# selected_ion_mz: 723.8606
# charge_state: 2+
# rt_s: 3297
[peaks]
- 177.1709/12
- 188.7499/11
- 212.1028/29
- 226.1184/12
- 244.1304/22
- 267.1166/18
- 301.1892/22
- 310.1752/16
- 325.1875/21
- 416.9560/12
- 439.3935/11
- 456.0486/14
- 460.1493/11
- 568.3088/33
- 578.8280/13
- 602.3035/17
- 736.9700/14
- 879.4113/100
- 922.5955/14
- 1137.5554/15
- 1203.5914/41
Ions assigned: 310.18 = y2 +YK | 879.41 = y7 | 1203.59 = y10 +PNI | 602.30 = y10(2+) | 244.13 = b2 +KD | 568.31 = b5 +PNI | 1137.56 = b10 | 226.12 = b2-H2O | 212.10 = internal PN | 325.19 = internal PNI
Putative peptide: KDPNIPEDEVYK (confidence 90%)
Theoretical neutral mass: 1445.7038 Da; Explained intensity: 67%; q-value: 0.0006; Protein: NADH dehydrogenase I chain L (nuoL2, O67027); Position in protein: 340-351; Organism: Aquifex aeolicus; Residues the ladder does not order: K1-D2, P3-I5, P6-V10, Y11-K12

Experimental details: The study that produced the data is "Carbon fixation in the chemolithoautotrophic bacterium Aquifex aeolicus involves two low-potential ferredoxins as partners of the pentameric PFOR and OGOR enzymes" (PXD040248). Species: Aquifex aeolicus. Recorded for this sample: strain: VF5; material: cells; medium: SME mineral medium with thiosulfate under H2/CO2; time: late exponential phase; extract: total protein extract (5% SDS), S-Trap digestion. Digestion: trypsin. Run on Q Exactive, fragmented with HCD.